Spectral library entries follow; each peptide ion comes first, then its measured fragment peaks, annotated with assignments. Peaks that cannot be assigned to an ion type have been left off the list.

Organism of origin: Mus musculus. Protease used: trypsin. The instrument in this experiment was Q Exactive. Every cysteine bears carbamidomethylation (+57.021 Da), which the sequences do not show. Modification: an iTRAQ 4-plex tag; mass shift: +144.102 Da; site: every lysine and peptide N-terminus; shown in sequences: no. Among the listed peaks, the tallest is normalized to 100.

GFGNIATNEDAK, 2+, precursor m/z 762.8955
> 145.108(16) "intact tag"
> 174.135(16) "a1"
> 202.130(27) "b1"
> 244.092(3) "internal NE"
> 291.215(49) "y1"
> 321.204(13) "a2"
> 349.200(12) "b2"
> 362.252(98) "y2"
> 406.220(17) "b3"
> 477.279(16) "y3"
> 492.268(12) "a4"
> 520.264(100) "b4"
> 588.315(8) "y4-H2O"
> 605.354(21) "a5"
> 633.348(28) "b5"
> 704.386(14) "b6"
> 720.365(10) "y5"
> 787.422(4) "b7-H2O"
> 803.403(4) "y6-H2O"
> 821.412(15) "y6"
> 874.436(5) "y7-H2O"
> 892.450(19) "y7"
> 902.441(4) "b8-NH3"
> 1005.535(5) "y8"
> 1176.603(4) "y10"
P(correct): 99%